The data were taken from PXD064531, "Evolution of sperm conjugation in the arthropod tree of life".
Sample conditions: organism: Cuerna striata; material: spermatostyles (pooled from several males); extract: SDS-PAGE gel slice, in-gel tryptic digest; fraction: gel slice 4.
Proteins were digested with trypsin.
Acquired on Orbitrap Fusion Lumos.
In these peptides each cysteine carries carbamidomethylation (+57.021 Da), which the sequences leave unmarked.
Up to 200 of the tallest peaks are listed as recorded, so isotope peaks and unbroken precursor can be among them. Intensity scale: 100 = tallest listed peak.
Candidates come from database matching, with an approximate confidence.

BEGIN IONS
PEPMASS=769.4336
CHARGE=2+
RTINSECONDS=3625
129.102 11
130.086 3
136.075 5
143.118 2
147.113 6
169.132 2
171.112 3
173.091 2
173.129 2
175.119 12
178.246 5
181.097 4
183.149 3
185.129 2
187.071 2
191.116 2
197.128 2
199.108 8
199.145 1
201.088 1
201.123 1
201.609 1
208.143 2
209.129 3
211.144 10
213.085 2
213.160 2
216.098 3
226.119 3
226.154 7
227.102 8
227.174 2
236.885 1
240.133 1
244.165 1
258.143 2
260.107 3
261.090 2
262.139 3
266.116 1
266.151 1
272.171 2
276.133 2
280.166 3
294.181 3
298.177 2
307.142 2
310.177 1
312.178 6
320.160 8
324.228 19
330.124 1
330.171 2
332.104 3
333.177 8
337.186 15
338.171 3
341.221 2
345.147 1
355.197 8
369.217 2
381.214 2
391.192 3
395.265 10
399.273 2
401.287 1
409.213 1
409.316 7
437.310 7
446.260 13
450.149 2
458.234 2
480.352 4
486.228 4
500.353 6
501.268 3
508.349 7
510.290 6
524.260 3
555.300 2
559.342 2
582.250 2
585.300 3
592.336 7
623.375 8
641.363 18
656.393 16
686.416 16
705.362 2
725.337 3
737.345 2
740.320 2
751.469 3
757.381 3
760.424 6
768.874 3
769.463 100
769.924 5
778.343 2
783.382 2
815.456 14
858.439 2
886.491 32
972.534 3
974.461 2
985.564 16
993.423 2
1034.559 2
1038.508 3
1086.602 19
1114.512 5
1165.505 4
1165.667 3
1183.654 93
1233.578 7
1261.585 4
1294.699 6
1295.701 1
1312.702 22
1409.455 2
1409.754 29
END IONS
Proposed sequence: KPEPTVAEGEVLIR
Match probability: 99%
Also possible: none
Calculated monoisotopic mass: 1536.8512 Da
Intensity explained: 46%
Backbone bonds with an ion: 11 of 13
From protein: Alcohol dehydrogenase-like N-terminal domain-containing protein (g.38491, A0A1B6GFB6)
Observed mass: 1536.853 Da
Residues whose order the peaks leave open: G9-E10
Assigned peaks: 1183.654 y11, 886.491 y8, 1409.754 y13, 1312.702 y12, 1086.602 y10, 686.416 y6, 985.564 y9, 337.186 b3-H2O, 815.456 y7, 175.119 y1, 355.197 b3, 199.108 internal PT, 227.102 internal PE, 226.154 b2, 592.336 y11(2+), 1294.699 y12-H2O, 500.353 y4, 760.424 parent-H2O(2+), 181.097 internal PT-H2O, 171.112 internal VA, 338.171 b3-NH3, 1038.508 b10, 280.166 internal PTV-H2O, 1165.667 y11-H2O, 209.129 b2-NH3, 298.177 internal PTV, 213.160 internal VL, 208.143 b2-H2O, 187.071 internal EG, 173.129 internal TV-CO, 143.118 internal VA-CO, 173.091 internal AE-CO, 227.174 internal LI, 401.287 y3, 201.088 internal AE, 201.123 internal TV, 1295.701 y12-H2O+i